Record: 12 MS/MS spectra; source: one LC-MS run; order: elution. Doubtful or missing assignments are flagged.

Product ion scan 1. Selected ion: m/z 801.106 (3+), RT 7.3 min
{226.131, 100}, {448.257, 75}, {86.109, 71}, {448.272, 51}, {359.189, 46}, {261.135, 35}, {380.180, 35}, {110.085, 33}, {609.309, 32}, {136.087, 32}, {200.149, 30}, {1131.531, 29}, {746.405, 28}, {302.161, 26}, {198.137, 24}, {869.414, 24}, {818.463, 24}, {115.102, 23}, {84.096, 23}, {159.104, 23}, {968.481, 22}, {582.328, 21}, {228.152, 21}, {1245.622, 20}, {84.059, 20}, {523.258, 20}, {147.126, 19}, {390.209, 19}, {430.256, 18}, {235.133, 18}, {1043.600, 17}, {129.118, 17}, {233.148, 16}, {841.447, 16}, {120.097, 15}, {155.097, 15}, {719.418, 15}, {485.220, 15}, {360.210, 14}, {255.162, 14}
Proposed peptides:
1) QKSSSVFSHKTIVLTGTLSKPR (60%)
2) something unlisted (40%)
What each peak is: y8^2+ 430.26 | b11^2+ 609.31 | b7-18 746.41

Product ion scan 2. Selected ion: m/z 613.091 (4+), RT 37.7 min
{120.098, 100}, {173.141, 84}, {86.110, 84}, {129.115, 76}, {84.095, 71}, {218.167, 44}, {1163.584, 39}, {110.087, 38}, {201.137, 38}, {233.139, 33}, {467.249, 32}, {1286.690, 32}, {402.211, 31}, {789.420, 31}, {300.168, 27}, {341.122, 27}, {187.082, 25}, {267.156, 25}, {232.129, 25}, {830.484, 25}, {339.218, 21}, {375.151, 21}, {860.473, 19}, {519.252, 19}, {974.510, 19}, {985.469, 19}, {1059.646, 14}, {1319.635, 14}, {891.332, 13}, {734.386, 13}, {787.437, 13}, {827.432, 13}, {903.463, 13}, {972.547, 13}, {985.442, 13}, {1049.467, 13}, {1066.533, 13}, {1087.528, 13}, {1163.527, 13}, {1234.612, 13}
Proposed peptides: unidentified

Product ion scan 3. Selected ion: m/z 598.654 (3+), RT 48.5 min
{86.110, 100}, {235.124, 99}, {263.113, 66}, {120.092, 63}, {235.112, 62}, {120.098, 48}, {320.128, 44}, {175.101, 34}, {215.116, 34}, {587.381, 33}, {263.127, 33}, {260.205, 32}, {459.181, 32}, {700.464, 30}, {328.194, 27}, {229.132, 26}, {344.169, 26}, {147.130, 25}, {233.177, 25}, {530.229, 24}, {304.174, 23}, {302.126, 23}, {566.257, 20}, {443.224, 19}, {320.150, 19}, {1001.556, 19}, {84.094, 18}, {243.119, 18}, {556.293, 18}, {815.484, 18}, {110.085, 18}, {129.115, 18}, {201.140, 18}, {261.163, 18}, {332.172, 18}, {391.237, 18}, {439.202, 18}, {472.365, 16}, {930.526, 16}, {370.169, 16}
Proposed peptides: no reliable match

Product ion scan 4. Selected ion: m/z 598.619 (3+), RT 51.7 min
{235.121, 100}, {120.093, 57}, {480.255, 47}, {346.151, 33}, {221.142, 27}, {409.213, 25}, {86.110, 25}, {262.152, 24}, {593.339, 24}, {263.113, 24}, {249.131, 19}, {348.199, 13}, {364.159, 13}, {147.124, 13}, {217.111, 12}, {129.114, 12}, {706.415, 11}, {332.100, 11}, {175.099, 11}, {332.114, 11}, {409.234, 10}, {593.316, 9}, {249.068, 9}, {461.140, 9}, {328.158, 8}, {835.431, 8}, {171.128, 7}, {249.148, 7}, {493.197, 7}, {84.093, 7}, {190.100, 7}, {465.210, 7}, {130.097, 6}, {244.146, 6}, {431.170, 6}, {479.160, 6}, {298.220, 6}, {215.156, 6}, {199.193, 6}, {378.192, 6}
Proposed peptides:
1) FSIPYTEYSIAPYDK (60%)
2) something unlisted (40%)
What each peak is: b3 348.20 | y5 593.32

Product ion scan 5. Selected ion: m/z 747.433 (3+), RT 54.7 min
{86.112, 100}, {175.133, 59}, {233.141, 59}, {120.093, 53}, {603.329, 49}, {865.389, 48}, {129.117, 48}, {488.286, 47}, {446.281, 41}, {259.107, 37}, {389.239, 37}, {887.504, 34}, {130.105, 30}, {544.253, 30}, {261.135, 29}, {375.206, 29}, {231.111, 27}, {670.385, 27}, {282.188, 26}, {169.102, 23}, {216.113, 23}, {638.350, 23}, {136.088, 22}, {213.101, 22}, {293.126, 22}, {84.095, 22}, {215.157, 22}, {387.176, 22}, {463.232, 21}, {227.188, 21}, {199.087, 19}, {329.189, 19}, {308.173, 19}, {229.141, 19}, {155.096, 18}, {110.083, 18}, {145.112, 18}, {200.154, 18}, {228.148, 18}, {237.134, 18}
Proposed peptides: not identified

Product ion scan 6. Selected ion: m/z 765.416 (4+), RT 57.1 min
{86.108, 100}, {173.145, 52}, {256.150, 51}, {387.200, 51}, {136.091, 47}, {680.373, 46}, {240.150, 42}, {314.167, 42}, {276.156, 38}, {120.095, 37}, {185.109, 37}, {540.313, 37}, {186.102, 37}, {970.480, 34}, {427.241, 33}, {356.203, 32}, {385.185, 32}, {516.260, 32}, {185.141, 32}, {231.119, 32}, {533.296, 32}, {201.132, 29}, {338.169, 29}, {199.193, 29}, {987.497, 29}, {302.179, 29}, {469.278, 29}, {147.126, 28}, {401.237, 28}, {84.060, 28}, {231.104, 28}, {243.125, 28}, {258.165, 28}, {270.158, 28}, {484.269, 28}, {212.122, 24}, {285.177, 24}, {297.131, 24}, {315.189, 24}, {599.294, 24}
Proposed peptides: none found

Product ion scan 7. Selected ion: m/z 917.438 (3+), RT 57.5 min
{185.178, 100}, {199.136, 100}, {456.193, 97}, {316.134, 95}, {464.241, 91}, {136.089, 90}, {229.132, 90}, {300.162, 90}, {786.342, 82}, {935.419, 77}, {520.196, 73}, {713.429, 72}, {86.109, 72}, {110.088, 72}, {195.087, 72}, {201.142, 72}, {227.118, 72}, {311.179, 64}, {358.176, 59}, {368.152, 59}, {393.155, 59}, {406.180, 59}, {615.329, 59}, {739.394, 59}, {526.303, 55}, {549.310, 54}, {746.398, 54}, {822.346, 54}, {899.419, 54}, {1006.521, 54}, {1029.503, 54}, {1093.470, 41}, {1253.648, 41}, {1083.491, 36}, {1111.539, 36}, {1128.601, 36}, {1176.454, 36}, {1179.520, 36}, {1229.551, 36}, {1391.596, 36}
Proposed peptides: none found

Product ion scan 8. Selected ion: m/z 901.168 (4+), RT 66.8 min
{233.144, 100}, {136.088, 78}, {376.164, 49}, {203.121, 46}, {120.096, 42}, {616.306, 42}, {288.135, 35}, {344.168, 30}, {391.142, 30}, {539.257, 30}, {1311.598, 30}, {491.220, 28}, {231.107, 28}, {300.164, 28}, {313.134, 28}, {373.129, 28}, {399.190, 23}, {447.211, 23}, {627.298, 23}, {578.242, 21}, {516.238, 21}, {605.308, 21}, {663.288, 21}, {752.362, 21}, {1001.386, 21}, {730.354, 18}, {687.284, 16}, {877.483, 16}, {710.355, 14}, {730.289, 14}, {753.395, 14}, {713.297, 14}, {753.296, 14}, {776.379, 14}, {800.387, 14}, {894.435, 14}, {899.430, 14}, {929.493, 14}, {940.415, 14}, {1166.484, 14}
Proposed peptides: no reliable match

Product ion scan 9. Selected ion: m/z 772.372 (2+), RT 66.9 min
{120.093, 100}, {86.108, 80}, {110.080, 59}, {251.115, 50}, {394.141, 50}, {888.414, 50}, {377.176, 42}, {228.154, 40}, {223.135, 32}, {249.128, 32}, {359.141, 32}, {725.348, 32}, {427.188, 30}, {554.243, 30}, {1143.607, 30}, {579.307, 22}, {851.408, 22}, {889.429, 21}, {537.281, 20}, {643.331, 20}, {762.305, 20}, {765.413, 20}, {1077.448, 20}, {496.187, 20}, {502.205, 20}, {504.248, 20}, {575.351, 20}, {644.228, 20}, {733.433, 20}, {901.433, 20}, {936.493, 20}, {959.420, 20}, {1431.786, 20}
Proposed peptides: no confident match

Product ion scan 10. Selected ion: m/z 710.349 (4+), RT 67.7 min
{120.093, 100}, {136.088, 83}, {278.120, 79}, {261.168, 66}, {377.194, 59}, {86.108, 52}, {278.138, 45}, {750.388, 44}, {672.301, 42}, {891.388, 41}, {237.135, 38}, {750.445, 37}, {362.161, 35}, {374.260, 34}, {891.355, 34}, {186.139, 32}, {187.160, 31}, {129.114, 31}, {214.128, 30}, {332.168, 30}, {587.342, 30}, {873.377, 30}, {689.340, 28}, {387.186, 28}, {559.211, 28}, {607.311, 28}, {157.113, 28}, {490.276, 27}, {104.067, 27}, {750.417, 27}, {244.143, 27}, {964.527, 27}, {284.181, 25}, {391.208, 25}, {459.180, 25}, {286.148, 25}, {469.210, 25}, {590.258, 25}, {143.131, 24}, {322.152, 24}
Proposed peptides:
1) VGTM(+15.99)GNLSDMFTYGVGIDTLYNVINK (60%)
2) something unlisted (40%)
What each peak is: b6-17 559.21 | y5 587.34 | b7-17 672.30 | b7 689.34 | y6 750.42 | b9-18 873.38 | b9 891.39 | y8 964.53

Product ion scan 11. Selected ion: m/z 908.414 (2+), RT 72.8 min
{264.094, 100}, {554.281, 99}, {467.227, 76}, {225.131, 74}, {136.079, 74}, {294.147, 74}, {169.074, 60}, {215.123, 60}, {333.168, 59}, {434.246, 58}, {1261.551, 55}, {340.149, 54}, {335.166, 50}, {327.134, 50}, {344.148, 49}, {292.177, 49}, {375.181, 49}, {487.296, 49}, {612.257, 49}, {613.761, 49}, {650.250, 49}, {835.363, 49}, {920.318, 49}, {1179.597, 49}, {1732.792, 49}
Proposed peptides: none found

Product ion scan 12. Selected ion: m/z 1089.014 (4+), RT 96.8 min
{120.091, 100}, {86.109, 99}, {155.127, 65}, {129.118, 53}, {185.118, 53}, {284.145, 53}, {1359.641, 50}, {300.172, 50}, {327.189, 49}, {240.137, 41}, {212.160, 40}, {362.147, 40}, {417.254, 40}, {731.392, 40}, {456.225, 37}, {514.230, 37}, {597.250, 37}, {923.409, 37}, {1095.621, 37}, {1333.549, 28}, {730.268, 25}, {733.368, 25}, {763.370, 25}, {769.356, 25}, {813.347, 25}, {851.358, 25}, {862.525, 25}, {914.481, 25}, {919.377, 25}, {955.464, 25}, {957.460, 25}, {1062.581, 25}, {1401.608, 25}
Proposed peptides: no confident match

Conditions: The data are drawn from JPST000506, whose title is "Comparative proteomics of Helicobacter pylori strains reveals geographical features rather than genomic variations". Experimental condition: organism: Helicobacter pylori. Digestion was done with trypsin.